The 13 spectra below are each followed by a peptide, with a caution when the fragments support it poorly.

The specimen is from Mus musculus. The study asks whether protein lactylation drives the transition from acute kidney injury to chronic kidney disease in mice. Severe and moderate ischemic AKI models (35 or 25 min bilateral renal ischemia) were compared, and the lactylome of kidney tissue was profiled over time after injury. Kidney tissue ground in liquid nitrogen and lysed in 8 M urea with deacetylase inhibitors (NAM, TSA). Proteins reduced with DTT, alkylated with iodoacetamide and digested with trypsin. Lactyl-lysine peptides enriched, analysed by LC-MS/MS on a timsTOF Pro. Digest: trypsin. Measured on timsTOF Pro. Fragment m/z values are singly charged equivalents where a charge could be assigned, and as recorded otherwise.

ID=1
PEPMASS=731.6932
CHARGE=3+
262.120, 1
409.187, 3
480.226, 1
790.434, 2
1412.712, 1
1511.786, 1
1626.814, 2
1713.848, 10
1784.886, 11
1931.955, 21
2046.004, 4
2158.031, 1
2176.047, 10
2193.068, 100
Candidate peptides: {"FNFASDVIDHWASVEK[+72.0211]AGK": "about even"}
Fragment matches: 262.120 b2 | 409.187 b3 | 480.226 b4 | 790.434 y7 | 1412.712 y12 | 1511.786 y13 | 1626.814 y14 | 1713.848 y15 | 1784.886 y16 | 1931.955 y17 | 2046.004 y18 | 2193.068 p

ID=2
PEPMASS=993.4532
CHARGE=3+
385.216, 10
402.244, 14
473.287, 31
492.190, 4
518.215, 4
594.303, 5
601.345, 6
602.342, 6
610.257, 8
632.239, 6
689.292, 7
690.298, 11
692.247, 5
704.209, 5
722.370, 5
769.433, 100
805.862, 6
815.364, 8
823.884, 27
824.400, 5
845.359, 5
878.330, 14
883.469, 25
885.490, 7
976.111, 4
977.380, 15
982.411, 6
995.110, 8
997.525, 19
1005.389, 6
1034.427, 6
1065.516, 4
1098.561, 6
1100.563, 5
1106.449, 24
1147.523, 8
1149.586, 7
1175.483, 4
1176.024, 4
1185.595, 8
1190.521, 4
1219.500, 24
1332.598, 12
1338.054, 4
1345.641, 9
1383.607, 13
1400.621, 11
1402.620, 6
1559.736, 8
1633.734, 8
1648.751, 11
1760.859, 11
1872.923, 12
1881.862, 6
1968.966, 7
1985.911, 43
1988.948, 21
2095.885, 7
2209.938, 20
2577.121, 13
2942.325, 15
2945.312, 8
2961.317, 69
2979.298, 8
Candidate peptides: {"GQC[+57.0215]EK[+86.0368]C[+57.0215]QEILSVDC[+57.0215]STNNPAQANLR": "more likely than not"}
Fragment matches: 385.216 y7++ | 402.244 y3 | 473.287 y4 | 601.345 y5 | 610.257 b9++ | 689.292 b5 | 769.433 y7 | 815.364 y15-NH3++ | 823.884 y15++ | 883.469 y8 | 977.380 b7 | 982.411 b16-H2O++ | 997.525 y9 | 1065.516 y19++ | 1098.561 y10 | 1185.595 y11 | 1219.500 b9 | 1332.598 b10 | 1345.641 y12 | 1402.620 b24++ | 1559.736 y14 | 1633.734 b13 | 1872.923 y17 | 2095.885 b17 | 2209.938 b18 | 2577.121 b22

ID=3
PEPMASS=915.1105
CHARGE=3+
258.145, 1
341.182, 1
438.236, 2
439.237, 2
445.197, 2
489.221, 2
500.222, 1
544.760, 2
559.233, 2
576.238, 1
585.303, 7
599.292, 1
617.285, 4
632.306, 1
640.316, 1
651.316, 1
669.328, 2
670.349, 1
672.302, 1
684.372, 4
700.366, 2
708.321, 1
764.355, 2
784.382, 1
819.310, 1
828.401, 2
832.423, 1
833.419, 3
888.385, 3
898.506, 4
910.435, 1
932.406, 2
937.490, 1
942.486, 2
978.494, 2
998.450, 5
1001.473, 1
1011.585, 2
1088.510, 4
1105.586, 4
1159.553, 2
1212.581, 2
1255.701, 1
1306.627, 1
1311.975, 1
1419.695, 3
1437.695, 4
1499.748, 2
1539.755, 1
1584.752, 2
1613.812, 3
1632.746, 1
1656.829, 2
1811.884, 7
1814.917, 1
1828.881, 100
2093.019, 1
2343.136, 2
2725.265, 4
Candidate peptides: {"NDGLNHLDSLK[+72.0211]GTFASLSELHC[+57.0215]DK": "about even"}
Fragment matches: 544.760 y9++ | 559.233 y4 | 640.316 b11++ | 672.302 y5 | 764.355 b7 | 784.382 b14-NH3++ | 828.401 b15++ | 888.385 y7 | 1001.473 y8 | 1088.510 y9 | 1159.553 y10 | 1306.627 y11 | 1419.695 b13-H2O | 1437.695 b13 | 1584.752 b14 | 2093.019 y18

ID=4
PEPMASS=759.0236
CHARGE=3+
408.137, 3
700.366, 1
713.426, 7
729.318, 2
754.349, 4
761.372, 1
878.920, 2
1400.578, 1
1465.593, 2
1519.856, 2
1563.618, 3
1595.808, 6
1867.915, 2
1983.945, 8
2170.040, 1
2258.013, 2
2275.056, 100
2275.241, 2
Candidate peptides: unidentified

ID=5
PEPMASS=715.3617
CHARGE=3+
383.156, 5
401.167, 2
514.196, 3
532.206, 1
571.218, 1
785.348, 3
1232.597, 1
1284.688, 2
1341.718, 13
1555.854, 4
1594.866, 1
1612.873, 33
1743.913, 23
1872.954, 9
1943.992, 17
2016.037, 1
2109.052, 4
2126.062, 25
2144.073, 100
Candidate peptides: {"EAAEMGKGSFK[+114.0429]YAWVLDK": "less likely", "EAAEMGK[+114.0429]GSFKYAWVLDK": "less likely"}
Fragment matches under the best match: 383.156 b4-H2O | 401.167 b4 | 514.196 b5-H2O | 532.206 b5 | 571.218 b6-H2O | 1232.597 b11-H2O | 1555.854 y12 | 1594.866 y13-H2O | 1612.873 y13 | 1743.913 y14 | 1872.954 y15 | 1943.992 y16 | 2144.073 p

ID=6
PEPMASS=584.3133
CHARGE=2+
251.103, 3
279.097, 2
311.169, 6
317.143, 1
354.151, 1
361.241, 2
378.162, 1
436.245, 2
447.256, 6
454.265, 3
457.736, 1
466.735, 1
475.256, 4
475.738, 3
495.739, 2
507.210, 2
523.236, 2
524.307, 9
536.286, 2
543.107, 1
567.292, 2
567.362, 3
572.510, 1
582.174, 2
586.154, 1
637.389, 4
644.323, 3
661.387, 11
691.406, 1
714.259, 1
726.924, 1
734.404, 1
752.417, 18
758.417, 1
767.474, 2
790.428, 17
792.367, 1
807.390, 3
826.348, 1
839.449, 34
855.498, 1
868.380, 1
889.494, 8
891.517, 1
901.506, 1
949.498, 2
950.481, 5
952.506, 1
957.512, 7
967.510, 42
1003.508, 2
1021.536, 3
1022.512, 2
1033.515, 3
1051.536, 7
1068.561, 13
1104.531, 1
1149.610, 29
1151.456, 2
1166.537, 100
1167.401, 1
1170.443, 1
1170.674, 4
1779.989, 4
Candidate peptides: {"VTQSDLYK[+86.0368]K": "highly likely"}
Modified residues: hydroxyisobutyrylation on K8
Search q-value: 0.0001
Protein: Tumor protein D54 (Tpd52l2, Q9CYZ2)
Order not shown by the fragments: K8-K9
Fragment matches: 311.169 b3-H2O | 317.143 internal TQS | 361.241 y2 | 475.256 y7-H2O++ | 475.738 y7-NH3++ | 524.307 y3 | 637.389 y4 | 644.323 b6 | 734.404 y5-H2O | 752.417 y5 | 807.390 b7 | 839.449 y6 | 949.498 y7-H2O | 950.481 y7-NH3 | 967.510 y7 | 1003.508 b8-H2O | 1051.536 y8-NH3 | 1068.561 y8

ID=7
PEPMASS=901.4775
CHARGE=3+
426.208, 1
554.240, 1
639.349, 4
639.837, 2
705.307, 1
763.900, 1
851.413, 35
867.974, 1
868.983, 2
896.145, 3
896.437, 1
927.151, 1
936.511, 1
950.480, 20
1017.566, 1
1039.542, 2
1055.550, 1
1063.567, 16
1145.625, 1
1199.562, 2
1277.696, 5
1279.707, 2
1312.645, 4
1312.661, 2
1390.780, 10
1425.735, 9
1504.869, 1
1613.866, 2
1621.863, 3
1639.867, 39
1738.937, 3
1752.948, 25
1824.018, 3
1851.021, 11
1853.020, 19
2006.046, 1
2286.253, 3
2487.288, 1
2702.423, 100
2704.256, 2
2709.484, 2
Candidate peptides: {"LTSNPLASHDYILK[+86.0368]IVPTVYEDK": "about even"}
Fragment matches: 426.208 y7++ | 554.240 y4 | 639.349 y10++ | 705.307 internal PTVYED | 851.413 y7 | 867.974 b15-H2O++ | 950.480 y8 | 1063.567 y9 | 1199.562 b11 | 1277.696 y10 | 1312.661 b12 | 1390.780 y11 | 1425.735 b13 | 1621.863 b14-H2O | 1639.867 b14 | 1752.948 b15 | 2006.046 y16 | 2702.423 p

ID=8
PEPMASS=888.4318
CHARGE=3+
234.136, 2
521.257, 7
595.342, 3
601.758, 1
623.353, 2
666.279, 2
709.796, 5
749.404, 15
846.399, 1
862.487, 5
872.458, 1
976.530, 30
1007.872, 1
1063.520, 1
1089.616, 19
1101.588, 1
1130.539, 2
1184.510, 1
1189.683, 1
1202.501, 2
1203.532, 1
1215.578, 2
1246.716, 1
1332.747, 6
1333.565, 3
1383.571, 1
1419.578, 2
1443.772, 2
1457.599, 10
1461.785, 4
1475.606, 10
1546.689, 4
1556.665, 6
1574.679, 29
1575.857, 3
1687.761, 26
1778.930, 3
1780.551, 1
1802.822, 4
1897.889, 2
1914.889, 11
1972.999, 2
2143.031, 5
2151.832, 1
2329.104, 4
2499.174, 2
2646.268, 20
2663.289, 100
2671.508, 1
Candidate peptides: {"EGNDLYHEMIESGVINLK[+100.0160]DATSK": "about even"}
Fragment matches: 521.257 y5 | 601.758 b10++ | 666.279 b11++ | 709.796 b12++ | 1184.510 b10-H2O | 1202.501 b10 | 1215.578 b21++ | 1457.599 b13-H2O | 1475.606 b13 | 1546.689 a14 | 1556.665 b14-H2O | 1574.679 b14 | 1687.761 b15 | 1897.889 b17-NH3 | 1914.889 b17 | 2143.031 b18 | 2329.104 b20 | 2499.174 b22-H2O

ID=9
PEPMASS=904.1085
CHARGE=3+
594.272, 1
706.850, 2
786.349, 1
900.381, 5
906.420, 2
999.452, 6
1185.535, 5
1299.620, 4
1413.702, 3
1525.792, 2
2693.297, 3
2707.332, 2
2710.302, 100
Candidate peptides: {"GIWHNNEK[+86.0368]SFLIWVNEEDHTR": "less likely"}
Fragment matches: 706.850 b11++ | 786.349 y6 | 900.381 y7 | 999.452 y8 | 1185.535 y9 | 1299.620 b10 | 1525.792 b12 | 2710.302 p

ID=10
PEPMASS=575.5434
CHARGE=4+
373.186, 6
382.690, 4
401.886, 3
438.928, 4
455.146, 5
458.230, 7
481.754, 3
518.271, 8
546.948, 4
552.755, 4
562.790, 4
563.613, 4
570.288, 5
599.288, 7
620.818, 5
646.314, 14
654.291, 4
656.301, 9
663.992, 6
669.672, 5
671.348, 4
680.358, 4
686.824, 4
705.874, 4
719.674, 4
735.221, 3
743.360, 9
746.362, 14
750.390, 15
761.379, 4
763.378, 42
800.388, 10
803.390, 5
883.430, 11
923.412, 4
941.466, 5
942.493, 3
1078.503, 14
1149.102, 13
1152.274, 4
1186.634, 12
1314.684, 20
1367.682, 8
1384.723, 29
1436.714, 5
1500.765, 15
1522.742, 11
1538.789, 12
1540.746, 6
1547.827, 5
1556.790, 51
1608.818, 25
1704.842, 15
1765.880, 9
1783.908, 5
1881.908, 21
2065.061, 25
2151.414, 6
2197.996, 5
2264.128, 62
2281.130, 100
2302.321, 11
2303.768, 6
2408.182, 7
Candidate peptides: {"K[+86.0368]FPGIKHEYQANGPEDLNR": "less likely", "KFPGIK[+86.0368]HEYQANGPEDLNR": "less likely"}
Fragment matches under the best match: 646.314 y5 | 743.360 y6 | 750.390 b12++ | 800.388 y7 | 883.430 b15-NH3++ | 1186.634 b9 | 1314.684 b10 | 1538.789 b13-H2O | 1556.790 b13 | 1765.880 b15-NH3

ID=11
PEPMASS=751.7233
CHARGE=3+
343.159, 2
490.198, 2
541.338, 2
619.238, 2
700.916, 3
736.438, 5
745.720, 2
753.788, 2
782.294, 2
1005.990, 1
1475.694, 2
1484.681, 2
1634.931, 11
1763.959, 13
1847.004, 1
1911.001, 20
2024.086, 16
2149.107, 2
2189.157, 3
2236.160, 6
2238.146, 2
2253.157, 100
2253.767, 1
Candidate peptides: {"NDLM[+15.9949]EYAK[+86.0368]QHGIPIPVTPK": "less likely"}
Fragment matches: 343.159 b3 | 490.198 b4 | 541.338 y5 | 619.238 b5 | 700.916 y12++ | 736.438 y13++ | 745.720 p-H2O+++ | 782.294 b6 | 1484.681 b12-H2O | 1634.931 y14 | 1763.959 y15 | 1847.004 y16-CH4SO | 1911.001 y16 | 2024.086 y17 | 2253.157 p

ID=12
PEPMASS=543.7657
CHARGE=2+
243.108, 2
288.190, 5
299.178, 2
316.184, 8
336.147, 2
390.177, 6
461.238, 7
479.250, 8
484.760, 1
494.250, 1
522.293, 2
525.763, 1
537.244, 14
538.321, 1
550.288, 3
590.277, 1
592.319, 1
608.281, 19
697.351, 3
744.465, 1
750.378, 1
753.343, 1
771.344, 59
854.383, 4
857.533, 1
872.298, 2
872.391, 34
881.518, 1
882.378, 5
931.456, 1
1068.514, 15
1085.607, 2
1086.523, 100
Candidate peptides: {"K[+86.0368]TYAFFSH": "highly likely"}
Modified residues: hydroxyisobutyrylation on K1
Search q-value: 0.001
Protein: Alpha-aminoadipic semialdehyde synthase, mitochondrial (Aass, Q99K67)
Order not shown by the fragments: none
Fragment matches: 243.108 y2 | 288.190 a2 | 316.184 b2 | 390.177 y3 | 461.238 b3-H2O | 479.250 b3 | 522.293 a4 | 537.244 y4 | 550.288 b4 | 590.277 y5-H2O | 608.281 y5 | 697.351 b5 | 771.344 y6 | 854.383 y7-H2O | 872.391 y7 | 931.456 b7 | 1086.523 p

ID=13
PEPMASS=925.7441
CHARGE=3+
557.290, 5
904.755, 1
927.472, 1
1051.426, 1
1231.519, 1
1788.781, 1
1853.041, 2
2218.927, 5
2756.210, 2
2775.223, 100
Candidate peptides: {"YK[+86.0368]DSAQKDDM[+15.9949]IFEDC[+57.0215]GNVPSEPK": "less likely", "YKDSAQK[+86.0368]DDM[+15.9949]IFEDC[+57.0215]GNVPSEPK": "less likely"}
Fragment matches under the best match: 557.290 y5 | 1051.426 b17-H2O++ | 1231.519 y11 | 1788.781 b14 | 2218.927 b18 | 2775.223 p